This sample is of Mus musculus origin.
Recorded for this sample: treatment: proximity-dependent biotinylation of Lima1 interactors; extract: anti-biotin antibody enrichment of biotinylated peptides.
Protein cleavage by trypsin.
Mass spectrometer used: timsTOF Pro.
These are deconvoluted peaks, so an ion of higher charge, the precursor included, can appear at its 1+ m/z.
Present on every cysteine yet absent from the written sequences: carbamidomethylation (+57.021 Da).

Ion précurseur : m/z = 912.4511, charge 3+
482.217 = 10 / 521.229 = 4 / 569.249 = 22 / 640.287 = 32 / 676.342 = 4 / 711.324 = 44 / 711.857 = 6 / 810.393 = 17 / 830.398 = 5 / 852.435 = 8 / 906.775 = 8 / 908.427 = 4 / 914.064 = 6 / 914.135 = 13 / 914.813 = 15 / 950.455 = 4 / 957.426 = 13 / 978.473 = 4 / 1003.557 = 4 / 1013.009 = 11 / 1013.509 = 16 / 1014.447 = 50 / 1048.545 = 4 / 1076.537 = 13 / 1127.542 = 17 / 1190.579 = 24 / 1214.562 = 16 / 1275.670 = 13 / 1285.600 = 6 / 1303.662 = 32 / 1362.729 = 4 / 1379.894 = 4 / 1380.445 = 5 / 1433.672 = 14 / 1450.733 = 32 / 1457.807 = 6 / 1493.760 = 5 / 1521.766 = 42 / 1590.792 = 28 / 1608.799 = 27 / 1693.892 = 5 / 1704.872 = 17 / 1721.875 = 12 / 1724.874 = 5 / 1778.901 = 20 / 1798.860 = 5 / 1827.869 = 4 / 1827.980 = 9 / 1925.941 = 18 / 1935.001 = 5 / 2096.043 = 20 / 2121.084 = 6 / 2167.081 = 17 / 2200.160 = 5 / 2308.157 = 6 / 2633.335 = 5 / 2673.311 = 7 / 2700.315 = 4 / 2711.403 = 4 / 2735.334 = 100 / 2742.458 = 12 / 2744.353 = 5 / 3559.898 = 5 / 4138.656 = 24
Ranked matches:
1) FGCRPVM(+15.99)LVGGLFASLGM(+15.99)VAASFCR (0.99)
Molecular formula: C120H191N33O32S4
Theoretical neutral mass: 2734.3216 Da
Precursor error: +3.6 ppm
Intensity explained: 76%
Backbone bonds with an ion: 14 of 24
Neutral mass: 2734.331 Da
What each peak is: 482.217 [y3], 521.229 [b4], 569.249 [y4], 640.287 [y5], 711.324 [y6], 810.393 [y7], 830.398 [y16 2+], 852.435 [b16-H2O 2+], 906.775 [prec-NH3 3+], 950.455 [y9-CH4SO], 957.426 [y8], 1013.009 [b19 2+], 1013.509 [b19 2+ 13C], 1014.447 [y9], 1048.545 [a9], 1076.537 [b9], 1127.542 [y10], 1190.579 [b11], 1214.562 [y11], 1275.670 [a12], 1285.600 [y12], 1303.662 [b12], 1450.733 [b13], 1521.766 [b14], 1590.792 [b15-H2O], 1608.799 [b15], 1693.892 [a16], 1721.875 [b16], 1778.901 [b17], 1925.941 [b18], 2096.043 [b20], 2167.081 [b21], 2735.334 [prec]